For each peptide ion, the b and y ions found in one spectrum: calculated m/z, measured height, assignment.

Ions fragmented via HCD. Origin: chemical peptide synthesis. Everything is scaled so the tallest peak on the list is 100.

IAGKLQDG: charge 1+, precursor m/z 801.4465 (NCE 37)
-----
185.128 <53> b2
242.150 <54> b3
319.125 <15> y3
370.245 <97> b4
483.329 <100> b5
560.304 <14> y5
611.388 <10> b6
617.325 <15> y6
688.362 <15> y7
-----

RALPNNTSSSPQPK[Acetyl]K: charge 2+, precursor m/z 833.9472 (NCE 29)
-----
147.113 <5> y1
228.146 <1> b2
317.218 <7> y2
341.230 <9> b3
414.271 <100> y3
552.325 <1> b5
639.382 <15> y5
666.368 <3> b6
726.414 <4> y6
760.894 <6> b14++
767.416 <4> b7
813.446 <3> y7
854.448 <4> b8
900.479 <3> y8
941.480 <6> b9
1001.526 <3> y9
1028.512 <29> b10
1253.623 <85> b12
1326.665 <6> y12
1350.676 <1> b13
1520.782 <4> b14
-----

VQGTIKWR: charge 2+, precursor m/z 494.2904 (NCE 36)
-----
175.119 <17> y1
228.134 <14> b2
285.156 <2> b3
301.692 <2> y4++
352.216 <2> y5++
361.198 <20> y2
380.727 <5> y6++
444.756 <4> y7++
489.293 <26> y3
602.377 <13> y4
703.425 <11> y5
760.446 <100> y6
888.505 <15> y7
-----

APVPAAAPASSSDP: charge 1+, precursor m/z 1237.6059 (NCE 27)
-----
365.218 <10> b4
436.255 <13> b5
507.293 <27> b6
578.330 <63> b7
660.284 <100> y7
731.321 <31> y8
746.420 <17> b9
802.358 <4> y9
833.452 <9> b10
920.484 <8> b11
970.448 <73> y11
1007.516 <8> b12
1069.516 <7> y12
1122.543 <67> b13
1166.569 <5> y13
-----

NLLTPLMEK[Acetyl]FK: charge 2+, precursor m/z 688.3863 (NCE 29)
-----
147.113 <1> y1
228.134 <39> b2
294.181 <2> y2
341.218 <36> b3
442.266 <16> b4
464.287 <6> y3
467.757 <16> y7++
518.281 <5> y8++
593.329 <5> y4
724.370 <7> y5
837.454 <5> y6
934.507 <100> y7
1035.554 <57> y8
1148.638 <38> y9
-----

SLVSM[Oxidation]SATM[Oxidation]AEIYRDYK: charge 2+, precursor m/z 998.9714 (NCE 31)
-----
147.113 <22> y1
201.123 <100> b2
300.192 <29> b3
310.176 <68> y2
387.224 <11> b4
425.203 <13> y3
581.304 <16> y4
692.328 <9> b7
732.345 <19> y12++
744.367 <38> y5
849.379 <30> y14++
857.452 <42> y6
898.913 <18> y15++
955.455 <11> y16++
986.494 <31> y7
1057.531 <41> y8
1204.567 <26> y9
1305.614 <35> y10
1376.651 <18> y11
1463.683 <31> y12
1687.767 <8> b15
-----